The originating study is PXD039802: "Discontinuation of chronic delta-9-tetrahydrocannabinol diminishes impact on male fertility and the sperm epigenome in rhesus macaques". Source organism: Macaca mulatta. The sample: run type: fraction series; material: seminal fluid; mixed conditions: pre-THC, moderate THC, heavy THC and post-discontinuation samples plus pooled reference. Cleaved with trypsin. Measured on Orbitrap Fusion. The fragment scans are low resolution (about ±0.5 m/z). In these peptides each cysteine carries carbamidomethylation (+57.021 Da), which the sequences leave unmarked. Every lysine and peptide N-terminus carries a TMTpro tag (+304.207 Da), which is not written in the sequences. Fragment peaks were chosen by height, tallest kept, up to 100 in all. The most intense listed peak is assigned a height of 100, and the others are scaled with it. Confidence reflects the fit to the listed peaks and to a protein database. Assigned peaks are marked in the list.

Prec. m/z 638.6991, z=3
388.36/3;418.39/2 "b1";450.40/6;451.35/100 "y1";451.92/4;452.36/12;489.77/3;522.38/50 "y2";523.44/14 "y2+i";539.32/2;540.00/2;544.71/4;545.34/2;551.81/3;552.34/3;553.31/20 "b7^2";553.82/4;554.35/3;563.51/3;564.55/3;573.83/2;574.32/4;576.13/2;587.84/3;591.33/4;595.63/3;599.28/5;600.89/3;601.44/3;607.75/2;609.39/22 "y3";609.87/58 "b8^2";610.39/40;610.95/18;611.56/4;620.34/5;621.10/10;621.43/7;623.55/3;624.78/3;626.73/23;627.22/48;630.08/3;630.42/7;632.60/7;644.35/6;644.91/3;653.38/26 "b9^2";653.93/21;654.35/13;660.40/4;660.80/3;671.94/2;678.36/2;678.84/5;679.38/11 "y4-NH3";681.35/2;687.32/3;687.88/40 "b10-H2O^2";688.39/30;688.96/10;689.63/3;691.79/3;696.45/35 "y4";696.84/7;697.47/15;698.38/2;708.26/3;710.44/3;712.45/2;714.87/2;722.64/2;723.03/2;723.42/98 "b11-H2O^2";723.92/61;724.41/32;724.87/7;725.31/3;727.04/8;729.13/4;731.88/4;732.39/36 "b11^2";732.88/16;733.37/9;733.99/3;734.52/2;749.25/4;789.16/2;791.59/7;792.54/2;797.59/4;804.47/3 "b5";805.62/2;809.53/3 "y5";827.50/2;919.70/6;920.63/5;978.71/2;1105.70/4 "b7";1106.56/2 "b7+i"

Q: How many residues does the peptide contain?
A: Number of residues: 12.

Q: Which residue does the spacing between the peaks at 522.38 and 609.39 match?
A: The distance between the peaks is 87.01, which fits the residue mass of serine (S), 87.03.

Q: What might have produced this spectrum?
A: IGSLEDWLSSAK
Conf.: very high
Runners-up: none